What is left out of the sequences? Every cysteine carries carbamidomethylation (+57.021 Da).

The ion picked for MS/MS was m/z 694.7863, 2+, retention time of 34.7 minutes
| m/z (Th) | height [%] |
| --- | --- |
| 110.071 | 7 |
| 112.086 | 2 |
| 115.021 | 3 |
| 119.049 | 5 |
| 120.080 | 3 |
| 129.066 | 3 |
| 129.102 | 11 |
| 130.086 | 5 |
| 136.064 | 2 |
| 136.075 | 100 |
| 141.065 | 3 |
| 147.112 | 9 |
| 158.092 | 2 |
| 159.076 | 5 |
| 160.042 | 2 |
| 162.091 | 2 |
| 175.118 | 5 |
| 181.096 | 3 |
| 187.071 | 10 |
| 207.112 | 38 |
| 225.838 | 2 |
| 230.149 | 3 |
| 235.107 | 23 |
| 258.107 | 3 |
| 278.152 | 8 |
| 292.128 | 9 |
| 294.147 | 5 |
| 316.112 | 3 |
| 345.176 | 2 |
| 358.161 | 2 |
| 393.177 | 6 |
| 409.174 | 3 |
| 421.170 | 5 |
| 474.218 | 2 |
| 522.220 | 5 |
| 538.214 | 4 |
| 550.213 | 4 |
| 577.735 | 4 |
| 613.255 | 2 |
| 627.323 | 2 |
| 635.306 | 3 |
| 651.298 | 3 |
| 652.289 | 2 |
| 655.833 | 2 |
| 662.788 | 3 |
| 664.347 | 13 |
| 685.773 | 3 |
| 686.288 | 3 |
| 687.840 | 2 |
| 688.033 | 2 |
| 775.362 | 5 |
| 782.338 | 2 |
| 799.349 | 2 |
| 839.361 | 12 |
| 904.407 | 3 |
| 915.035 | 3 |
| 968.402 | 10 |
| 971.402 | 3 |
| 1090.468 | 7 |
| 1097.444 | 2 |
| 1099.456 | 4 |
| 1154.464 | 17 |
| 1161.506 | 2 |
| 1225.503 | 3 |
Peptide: YAGEEGM[Oxidation]IEDMK
Conf.: moderate, 75%
Competing matches: YAGEEGMIEDM[Oxidation]K - very weak, 25%
From protein: Protein polybromo-1 (PBRM1, Q86U86); Position in protein: 580-591; Taxon: Homo sapiens; Neutral mass: 1387.558 Da
Annotation, assuming the first:
129.066  int(AG)
129.102  y1-18
130.086  y1-17
136.075  Y immonium
147.112  y1
159.076  int(GE-28)
187.071  int(GE)
207.112  a2
235.107  b2
258.107  int(AGE)
278.152  y2
292.128  b3
316.112  int(GEE)
358.161  int(IED)
393.177  y3
421.170  b4
522.220  y4
550.213  b5
577.735  y10(2+)
613.255  y11(2+)
635.306  y5
662.788  precursor-64(2+)
775.362  y7-64
782.338  y6
839.361  y7
904.407  y8-64
968.402  y8
1090.468  y10-64
1097.444  y9
1154.464  y10
1161.506  y11-64
1225.503  y11

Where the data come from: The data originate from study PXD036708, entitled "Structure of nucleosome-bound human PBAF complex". The sample was taken from Homo sapiens. Sample conditions: strain: Expi293F; material: purified recombinant PBAF complex bound to acetylated nucleosome; treatment: DSS cross-linking with ADP-BeF3. Proteins were cut into peptides with trypsin. Instrument: Q Exactive, HCD.